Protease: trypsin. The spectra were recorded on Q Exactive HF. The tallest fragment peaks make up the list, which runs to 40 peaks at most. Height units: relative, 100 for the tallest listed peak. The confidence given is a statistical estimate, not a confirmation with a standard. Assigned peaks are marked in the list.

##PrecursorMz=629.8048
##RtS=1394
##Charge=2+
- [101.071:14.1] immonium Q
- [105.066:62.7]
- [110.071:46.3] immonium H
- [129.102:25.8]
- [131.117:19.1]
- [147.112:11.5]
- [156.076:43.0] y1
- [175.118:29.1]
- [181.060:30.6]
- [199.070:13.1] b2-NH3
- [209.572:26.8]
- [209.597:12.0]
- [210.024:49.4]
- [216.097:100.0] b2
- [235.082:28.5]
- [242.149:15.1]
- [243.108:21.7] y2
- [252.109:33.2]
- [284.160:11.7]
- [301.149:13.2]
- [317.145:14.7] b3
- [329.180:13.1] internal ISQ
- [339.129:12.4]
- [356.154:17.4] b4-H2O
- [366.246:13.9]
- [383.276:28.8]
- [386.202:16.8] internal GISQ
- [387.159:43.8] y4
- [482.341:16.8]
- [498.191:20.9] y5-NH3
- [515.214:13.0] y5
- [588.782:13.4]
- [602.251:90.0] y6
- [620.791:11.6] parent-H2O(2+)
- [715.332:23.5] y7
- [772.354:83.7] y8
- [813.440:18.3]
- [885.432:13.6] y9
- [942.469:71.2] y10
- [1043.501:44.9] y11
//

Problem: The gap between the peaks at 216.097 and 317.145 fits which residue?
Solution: The gap amounts to 101.048; the matching residue is threonine (T) at residue mass 101.048.

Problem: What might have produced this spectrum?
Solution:
#1 SQTGLGISQGSSH (0.99)

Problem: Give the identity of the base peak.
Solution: It is b2 at m/z 216.097: the first 2 residues (SQ), charge 1+.